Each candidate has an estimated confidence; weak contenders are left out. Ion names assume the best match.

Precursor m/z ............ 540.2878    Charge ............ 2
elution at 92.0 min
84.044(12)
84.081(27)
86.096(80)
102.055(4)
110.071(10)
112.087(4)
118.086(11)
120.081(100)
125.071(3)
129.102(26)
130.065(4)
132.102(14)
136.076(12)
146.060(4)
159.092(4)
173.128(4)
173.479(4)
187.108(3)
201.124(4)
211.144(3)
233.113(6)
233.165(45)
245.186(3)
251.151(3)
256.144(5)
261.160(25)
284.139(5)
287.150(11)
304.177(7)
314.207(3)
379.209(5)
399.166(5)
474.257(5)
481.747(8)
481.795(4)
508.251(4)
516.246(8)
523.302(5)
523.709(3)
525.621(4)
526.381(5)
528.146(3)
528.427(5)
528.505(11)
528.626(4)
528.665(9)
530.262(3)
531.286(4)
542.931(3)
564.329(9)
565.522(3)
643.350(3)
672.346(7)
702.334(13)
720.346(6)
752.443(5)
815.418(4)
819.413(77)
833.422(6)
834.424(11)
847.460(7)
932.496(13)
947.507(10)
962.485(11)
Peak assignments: y1 at 118.086 | y2 at 233.113 | y4 at 516.246 | y5 at 672.346 | y6 at 819.413 | y7 at 932.496 | b2 at 261.160 | b4 at 564.329 | b6 at 847.460 | b7 at 962.485 | b7 2+ at 481.747 | a2 at 233.165 | p-H2O 2+ at 531.286 | int PW-CO at 256.144 | int PW at 284.139 | int FR at 304.177 | int PWD at 399.166 | imm L/I at 86.096 | imm R-NH3 at 112.087 | imm F at 120.081 | imm W at 159.092
Top hit: FLFRPWDV (99%)
Mods: none; Error: +1.0 ppm; Intensity explained: 60%; Neutral mass: 1078.561 Da

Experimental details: Source organism: Homo sapiens. Sample conditions: run type: fraction series; strain: SK-N-MC expressing HLA-A*02:01; material: cells; health: Ewing sarcoma; treatment: interferon gamma; dose: 100 IU/mL; time: 24 h; extract: HLA class I peptides (bb7.2 immunoprecipitation); fraction: 9. Keep in mind that nobody digested this sample with a protease before measuring it. Mass spectrometer Orbitrap Fusion, fragmentation HCD.